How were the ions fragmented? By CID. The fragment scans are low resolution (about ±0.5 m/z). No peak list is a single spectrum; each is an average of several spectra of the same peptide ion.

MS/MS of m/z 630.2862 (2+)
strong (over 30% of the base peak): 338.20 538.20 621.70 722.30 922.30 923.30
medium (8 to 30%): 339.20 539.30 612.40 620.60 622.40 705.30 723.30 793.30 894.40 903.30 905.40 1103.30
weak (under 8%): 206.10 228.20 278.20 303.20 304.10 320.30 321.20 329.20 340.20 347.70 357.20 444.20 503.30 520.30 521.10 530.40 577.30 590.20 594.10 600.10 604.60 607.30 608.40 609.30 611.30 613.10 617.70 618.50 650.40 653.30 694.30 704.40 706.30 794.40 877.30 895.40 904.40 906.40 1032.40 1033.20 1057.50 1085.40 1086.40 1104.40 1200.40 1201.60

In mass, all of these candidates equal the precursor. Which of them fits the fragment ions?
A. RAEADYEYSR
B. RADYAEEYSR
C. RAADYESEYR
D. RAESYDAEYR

D
Matched ions (b and y): 7 for A, 6 for B, 9 for C and 15 for D.

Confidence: 0.99
Fragment matches: y2 = 338.20, y4 = 538.20, y7 = 903.30, y8 = 1032.40, y9 = 1103.30, b2 = 228.20, b3 = 357.20, b4 = 444.20, b5 = 607.30, b6 = 722.30, b7 = 793.30, b8 = 922.30, y2-NH3 = 321.20, y4-NH3 = 521.10, b5-NH3 = 590.20, b6-H2O = 704.40, b6-NH3 = 705.30, b8-NH3 = 905.40, a6 = 694.30, a8 = 894.40, prec-H2O^2+ = 621.70, y4 isotope = 539.30, b6-NH3 isotope = 706.30, b6 isotope = 723.30, b7 isotope = 794.40, b8-NH3 isotope = 906.40, b8 isotope = 923.30, y9 isotope = 1104.40